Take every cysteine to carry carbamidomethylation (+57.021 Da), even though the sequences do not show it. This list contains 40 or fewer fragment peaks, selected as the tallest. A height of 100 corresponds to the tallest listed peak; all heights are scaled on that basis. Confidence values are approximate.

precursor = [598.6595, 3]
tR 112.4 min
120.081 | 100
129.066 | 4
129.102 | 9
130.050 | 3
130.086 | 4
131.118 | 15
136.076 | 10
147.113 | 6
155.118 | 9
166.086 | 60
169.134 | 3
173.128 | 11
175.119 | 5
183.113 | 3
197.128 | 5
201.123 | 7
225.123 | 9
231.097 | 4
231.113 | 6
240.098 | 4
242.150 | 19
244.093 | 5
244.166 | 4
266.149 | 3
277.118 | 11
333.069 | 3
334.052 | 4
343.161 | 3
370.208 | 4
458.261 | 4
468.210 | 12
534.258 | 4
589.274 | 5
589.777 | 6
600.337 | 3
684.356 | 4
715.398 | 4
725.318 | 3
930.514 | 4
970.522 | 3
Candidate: QGTEIVPVGEALLENPK
Confidence: high, 90%
Mods: none | Molecular formula: C79H132N20O27 | Calculated mass: 1792.9571 Da | Intensity explained: 7% | Backbone bonds with an ion: 4 of 16 | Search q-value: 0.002 | Order not shown by the fragments: Q1-V8, G9-L12, L13-N15
Fragment matches:
y1-H2O+	129.102
y1+	147.113
y1-NH3+	130.086
y2+	244.166
y5+	600.337
y9+	970.522

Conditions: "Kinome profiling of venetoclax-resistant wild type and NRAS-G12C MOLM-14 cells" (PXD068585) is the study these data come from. The sample comes from Homo sapiens. Conditions of this sample: strain: MOLM-14; material: cells; genotype: NRAS G12C; extract: multiplexed kinase inhibitor bead enrichment. Digested with trypsin. MS instrument: Q Exactive HF | fragmentation: HCD.